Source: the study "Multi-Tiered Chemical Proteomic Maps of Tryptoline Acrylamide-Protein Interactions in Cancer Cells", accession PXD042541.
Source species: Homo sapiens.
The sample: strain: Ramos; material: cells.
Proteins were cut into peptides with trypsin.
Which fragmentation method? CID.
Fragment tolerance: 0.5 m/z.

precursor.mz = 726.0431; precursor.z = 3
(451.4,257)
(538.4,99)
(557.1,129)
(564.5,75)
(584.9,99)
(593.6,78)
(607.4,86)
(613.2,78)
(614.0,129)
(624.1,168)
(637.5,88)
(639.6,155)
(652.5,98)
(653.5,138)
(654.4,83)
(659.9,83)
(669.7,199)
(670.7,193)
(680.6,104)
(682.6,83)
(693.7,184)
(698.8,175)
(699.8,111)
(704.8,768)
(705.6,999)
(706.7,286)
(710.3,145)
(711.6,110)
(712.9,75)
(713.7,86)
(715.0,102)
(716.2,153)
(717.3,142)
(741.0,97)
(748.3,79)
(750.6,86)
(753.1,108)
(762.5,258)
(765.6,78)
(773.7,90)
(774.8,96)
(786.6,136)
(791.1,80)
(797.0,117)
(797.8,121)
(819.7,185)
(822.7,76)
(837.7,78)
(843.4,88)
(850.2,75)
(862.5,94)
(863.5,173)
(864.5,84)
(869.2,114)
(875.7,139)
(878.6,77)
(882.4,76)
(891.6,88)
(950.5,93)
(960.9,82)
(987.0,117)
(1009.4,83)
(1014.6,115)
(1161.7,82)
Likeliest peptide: [+304.2071]-IDVM[+15.9949]VHFDLPQQEER [90%]
Modified residues: a TMTpro tag on the N-terminus and oxidation on M4
Monoisotopic mass: 2175.0955 Da
Mass error: +5.5 ppm
Share of listed intensity explained: 6%
Bonds covered: 5 of 14
Protein match: ATPase family AAA domain-containing protein 3B (ATAD3B, Q5T9A4)
Residues whose order the peaks leave open: I1-D2, V3-V5, L9-R15
Peak identities:
639.6: b8 2+
1014.6: y8
1161.7: y9
878.6: b5
882.4: y7-NH3
822.7: y13 2+